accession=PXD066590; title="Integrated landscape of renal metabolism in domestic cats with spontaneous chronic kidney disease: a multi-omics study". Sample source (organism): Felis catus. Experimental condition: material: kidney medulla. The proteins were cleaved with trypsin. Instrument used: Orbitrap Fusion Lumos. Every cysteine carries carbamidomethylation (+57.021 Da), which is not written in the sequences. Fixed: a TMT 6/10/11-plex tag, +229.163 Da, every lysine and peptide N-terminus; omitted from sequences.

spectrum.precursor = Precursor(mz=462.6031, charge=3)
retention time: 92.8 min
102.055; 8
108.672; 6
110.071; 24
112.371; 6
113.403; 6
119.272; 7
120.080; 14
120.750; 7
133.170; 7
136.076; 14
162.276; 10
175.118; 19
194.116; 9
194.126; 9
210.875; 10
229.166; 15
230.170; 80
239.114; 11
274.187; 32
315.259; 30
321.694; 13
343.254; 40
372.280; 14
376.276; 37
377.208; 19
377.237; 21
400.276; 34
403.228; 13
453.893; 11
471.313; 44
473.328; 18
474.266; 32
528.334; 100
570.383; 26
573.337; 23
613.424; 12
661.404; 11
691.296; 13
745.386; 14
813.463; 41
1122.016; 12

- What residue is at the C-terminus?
  R (arginine).

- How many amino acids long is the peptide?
  The peptide is 12 residues long.

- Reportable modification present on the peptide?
  The answer is no.

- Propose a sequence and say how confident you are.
  GIAGLGDVAEVR, confident

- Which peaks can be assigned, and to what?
  175.118 y1; 274.187 y2; 403.228 y3; 474.266 y4; 573.337 y5; 745.386 y7; 400.276 b2; 471.313 b3; 528.334 b4; 813.463 b7; 372.280 a2; 102.055 imm. E; 230.170 intact tag

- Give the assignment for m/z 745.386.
  You are looking at y7 at m/z 745.386, which corresponds to the last 7 residues (GDVAEVR), charge 1+.

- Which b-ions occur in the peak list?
  b2, b3, b4 and b7.

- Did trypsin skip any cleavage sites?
  None present.